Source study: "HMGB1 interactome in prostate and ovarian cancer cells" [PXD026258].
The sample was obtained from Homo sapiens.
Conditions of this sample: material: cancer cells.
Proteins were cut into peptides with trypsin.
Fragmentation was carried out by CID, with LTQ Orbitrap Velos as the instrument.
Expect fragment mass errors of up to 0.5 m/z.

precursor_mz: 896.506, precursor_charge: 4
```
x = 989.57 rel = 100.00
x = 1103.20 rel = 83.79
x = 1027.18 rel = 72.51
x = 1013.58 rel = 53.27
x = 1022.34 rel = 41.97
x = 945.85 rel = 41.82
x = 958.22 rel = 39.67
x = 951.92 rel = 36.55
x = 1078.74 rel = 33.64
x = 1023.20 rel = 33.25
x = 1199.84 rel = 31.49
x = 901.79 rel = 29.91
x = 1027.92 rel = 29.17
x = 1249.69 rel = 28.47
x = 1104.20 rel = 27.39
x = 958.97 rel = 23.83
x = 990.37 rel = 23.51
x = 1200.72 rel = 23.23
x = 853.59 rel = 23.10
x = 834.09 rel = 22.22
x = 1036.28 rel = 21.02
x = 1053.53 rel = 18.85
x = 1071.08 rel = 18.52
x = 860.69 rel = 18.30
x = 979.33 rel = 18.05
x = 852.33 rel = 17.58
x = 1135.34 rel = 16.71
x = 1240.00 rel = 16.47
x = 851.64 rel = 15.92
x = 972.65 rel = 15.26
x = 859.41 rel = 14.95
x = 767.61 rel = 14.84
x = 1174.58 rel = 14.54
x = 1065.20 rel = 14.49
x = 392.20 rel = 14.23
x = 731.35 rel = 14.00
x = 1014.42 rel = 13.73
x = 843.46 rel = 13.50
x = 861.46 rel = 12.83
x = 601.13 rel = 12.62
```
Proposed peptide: LYDIILQNLVELLQLPGLEEDKAFQKEIGLK [high]
Elemental formula: C166H272N38O49
Calculated mass: 3581.9960 Da
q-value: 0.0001
Neutral mass: 3581.995 Da
Stretches of unproven order: L1-Y2, N8-L9, P16-K31
Labelled peaks:
```
x = 989.57 rel = 100.00 label = y26+++
x = 1103.20 rel = 83.79 label = y29+++
x = 1027.18 rel = 72.51 label = y27+++
x = 1013.58 rel = 53.27 label = ?
x = 1022.34 rel = 41.97 label = y18++
x = 945.85 rel = 41.82 label = ?
x = 958.22 rel = 39.67 label = y17++
x = 951.92 rel = 36.55 label = y25+++
x = 1078.74 rel = 33.64 label = y19++
x = 1023.20 rel = 33.25 label = ?
x = 1199.84 rel = 31.49 label = y21++
x = 901.79 rel = 29.91 label = y16++
x = 1027.92 rel = 29.17 label = ?
x = 1249.69 rel = 28.47 label = y22++
x = 1104.20 rel = 27.39 label = ?
x = 958.97 rel = 23.83 label = ?
x = 990.37 rel = 23.51 label = ?
x = 1200.72 rel = 23.23 label = ?
x = 853.59 rel = 23.10 label = ?
x = 834.09 rel = 22.22 label = ?
x = 1036.28 rel = 21.02 label = ?
x = 1053.53 rel = 18.85 label = ?
x = 1071.08 rel = 18.52 label = ?
x = 860.69 rel = 18.30 label = ?
x = 979.33 rel = 18.05 label = ?
x = 852.33 rel = 17.58 label = ?
x = 1135.34 rel = 16.71 label = y20++
x = 1240.00 rel = 16.47 label = ?
x = 851.64 rel = 15.92 label = ?
x = 972.65 rel = 15.26 label = ?
x = 859.41 rel = 14.95 label = b7
x = 767.61 rel = 14.84 label = ?
x = 1174.58 rel = 14.54 label = ?
x = 1065.20 rel = 14.49 label = ?
x = 392.20 rel = 14.23 label = b3
x = 731.35 rel = 14.00 label = b6
x = 1014.42 rel = 13.73 label = ?
x = 843.46 rel = 13.50 label = ?
x = 861.46 rel = 12.83 label = ?
x = 601.13 rel = 12.62 label = ?
```